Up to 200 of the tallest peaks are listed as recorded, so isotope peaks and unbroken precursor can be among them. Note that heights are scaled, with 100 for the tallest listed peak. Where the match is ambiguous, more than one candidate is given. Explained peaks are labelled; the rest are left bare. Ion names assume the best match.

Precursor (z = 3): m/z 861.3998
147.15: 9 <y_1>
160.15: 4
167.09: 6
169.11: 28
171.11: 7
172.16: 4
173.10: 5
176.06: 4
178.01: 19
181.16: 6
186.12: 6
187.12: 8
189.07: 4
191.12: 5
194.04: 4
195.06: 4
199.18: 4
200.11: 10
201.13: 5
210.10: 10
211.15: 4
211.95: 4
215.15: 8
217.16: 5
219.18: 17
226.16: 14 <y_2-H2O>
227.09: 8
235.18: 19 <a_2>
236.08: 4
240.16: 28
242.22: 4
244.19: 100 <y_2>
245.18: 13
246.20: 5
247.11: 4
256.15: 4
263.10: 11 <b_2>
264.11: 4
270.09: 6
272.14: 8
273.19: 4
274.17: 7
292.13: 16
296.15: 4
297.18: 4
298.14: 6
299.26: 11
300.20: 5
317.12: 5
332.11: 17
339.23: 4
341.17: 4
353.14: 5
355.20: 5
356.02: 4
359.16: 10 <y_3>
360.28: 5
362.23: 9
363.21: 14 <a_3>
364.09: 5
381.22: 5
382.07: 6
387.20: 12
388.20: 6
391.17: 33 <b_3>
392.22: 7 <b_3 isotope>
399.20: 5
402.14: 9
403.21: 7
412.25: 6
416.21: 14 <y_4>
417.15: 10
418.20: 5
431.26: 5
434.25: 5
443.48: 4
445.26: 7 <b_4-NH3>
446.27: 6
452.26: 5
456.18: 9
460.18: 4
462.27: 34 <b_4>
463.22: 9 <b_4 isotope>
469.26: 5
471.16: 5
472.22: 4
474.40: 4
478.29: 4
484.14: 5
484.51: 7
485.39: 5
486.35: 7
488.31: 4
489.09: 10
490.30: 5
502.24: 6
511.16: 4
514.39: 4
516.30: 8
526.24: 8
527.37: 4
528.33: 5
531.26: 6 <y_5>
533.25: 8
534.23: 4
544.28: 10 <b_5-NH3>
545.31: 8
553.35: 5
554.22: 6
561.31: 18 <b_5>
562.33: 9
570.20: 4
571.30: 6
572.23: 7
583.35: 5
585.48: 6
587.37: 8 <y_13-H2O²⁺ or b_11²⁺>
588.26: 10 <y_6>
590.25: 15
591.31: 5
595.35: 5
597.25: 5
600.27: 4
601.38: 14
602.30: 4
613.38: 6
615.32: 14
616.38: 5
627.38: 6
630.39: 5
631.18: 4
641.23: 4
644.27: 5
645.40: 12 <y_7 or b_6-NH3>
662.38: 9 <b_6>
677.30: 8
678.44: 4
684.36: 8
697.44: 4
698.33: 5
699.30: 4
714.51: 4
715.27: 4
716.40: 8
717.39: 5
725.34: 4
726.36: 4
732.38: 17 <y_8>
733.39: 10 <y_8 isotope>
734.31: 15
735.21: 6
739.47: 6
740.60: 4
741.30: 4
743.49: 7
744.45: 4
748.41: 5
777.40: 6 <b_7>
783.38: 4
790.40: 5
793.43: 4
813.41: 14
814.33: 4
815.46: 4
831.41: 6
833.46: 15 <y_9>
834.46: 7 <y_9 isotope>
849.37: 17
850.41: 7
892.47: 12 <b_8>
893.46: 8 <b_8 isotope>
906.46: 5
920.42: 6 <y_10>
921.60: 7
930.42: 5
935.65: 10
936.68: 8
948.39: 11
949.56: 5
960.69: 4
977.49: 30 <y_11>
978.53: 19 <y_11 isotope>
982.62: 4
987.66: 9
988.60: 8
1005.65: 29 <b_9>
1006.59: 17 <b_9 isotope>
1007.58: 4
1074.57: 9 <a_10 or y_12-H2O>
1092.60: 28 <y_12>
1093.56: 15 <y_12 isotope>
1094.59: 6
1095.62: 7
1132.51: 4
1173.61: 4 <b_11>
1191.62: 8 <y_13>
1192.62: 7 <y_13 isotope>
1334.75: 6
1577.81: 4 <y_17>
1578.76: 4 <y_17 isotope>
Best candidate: VYQAVTDDLPAAFVDGSTSGGDGDPK (secure)
Modified residues: none | Mass error: -1.7 ppm | Explained intensity: 37% | Cleavages seen: 21 of 25 | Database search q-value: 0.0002 | Observed mass: 2581.178 Da | Order not fixed by the main ion series: V1-Y2, P10-A11, A12-F13, S19-G20

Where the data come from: The proteins underwent trypsin digestion. Which fragmentation method? HCD. Fragment m/z values are accurate only to about 0.5.